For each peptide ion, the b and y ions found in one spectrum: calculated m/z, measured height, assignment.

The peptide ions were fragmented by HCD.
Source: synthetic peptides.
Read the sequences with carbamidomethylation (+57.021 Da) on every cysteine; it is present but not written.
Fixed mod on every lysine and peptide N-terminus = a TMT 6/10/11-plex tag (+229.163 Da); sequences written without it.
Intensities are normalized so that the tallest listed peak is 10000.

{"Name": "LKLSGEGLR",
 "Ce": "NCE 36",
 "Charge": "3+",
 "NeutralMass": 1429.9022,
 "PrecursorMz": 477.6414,
 "peaks": {"175.119": [6602, "y_1+"], "288.203": [100, "y_2+"], "343.254": [1100, "b_1+"], "345.224": [3501, "y_3+"], "350.760": [1801, "b_2++"], "407.302": [1200, "b_3++"], "450.818": [1500, "b_4++"], "479.328": [2100, "b_5++"], "531.289": [1000, "y_5+"], "543.850": [5698, "b_6++"], "544.835": [2600, "y_8++"], "572.361": [10000, "b_7++"], "618.321": [1600, "y_6+"], "628.903": [3101, "b_8++"], "731.405": [1600, "y_7+"], "1143.714": [500, "b_7+"]}}

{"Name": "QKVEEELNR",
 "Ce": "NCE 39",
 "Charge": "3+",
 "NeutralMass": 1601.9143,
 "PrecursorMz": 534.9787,
 "peaks": {"175.119": [7700, "y_1+"], "289.162": [700, "y_2+"], "358.247": [3301, "b_2++"], "402.246": [3101, "y_3+"], "407.781": [2300, "b_3++"], "472.302": [4099, "b_4++"], "531.289": [2000, "y_4+"], "536.824": [6001, "b_5++"], "601.345": [10000, "b_6++"], "623.354": [1801, "y_8++"], "657.887": [2200, "b_7++"], "660.331": [1400, "y_5+"], "714.909": [3501, "b_8++"], "789.374": [800, "y_6+"], "888.442": [700, "y_7+"]}}

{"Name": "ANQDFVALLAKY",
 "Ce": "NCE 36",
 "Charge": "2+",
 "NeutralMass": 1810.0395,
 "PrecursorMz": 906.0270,
 "peaks": {"301.207": [6602, "b_1+"], "415.250": [2600, "b_2+"], "539.339": [4299, "y_2+"], "543.309": [2000, "b_3+"], "610.376": [5098, "y_3+"], "658.336": [10000, "b_4+"], "723.460": [3899, "y_4+"], "805.404": [5000, "b_5+"], "815.490": [3501, "b_11++"], "836.544": [3101, "y_5+"], "904.473": [5400, "b_6+"], "907.581": [3899, "y_6+"], "975.510": [6201, "b_7+"], "1006.650": [1200, "y_7+"], "1088.594": [4600, "b_8+"], "1153.718": [3000, "y_8+"], "1201.678": [3301, "b_9+"], "1268.745": [800, "y_9+"], "1272.715": [1801, "b_10+"]}}